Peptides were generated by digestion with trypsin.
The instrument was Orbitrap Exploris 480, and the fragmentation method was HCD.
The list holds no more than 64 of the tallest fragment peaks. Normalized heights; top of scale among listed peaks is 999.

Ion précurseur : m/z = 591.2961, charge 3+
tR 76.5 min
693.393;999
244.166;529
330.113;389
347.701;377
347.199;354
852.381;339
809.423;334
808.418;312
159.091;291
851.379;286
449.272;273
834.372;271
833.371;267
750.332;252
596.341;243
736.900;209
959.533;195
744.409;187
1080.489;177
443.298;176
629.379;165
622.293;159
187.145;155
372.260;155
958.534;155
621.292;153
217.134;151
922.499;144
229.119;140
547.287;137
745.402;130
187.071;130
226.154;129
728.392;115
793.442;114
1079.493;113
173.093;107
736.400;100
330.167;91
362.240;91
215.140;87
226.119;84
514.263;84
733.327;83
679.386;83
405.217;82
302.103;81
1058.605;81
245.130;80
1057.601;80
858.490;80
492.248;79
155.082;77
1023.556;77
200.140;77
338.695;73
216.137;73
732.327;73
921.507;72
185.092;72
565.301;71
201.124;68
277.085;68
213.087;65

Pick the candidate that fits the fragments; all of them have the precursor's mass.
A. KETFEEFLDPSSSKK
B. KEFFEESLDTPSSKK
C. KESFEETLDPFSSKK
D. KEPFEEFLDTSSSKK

Which one? C, KESFEETLDPFSSKK. Matched b and y ions per candidate: 2 for A, 3 for B, 13 for C and 2 for D.

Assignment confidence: secure
Fragment ions:
173.093 → b(3) 2+
216.137 → y(4)-H2O 2+
330.167 → TLD internal
347.199 → y(6) 2+
362.240 → y(3)
449.272 → y(4)
492.248 → b(4)
547.287 → PFSSK internal
596.341 → y(5)
621.292 → b(5)
693.393 → y(6)
732.327 → b(6)-H2O
750.332 → b(6)
808.418 → y(7)
833.371 → b(7)-H2O
834.372 → b(7)-H2O iso1
851.379 → b(7)
921.507 → y(8)
1079.493 → b(9)
Probable second peptide in the scan: EAM(ox)EDGEIDGNKVTLDWAKPK, 4+, precursor 591.28. Ions: y(2) 244.166, y(3) 372.260, y(4) 443.298, y(5) 629.379, y(6) 744.409, y(8) 958.534, y(9) 1057.601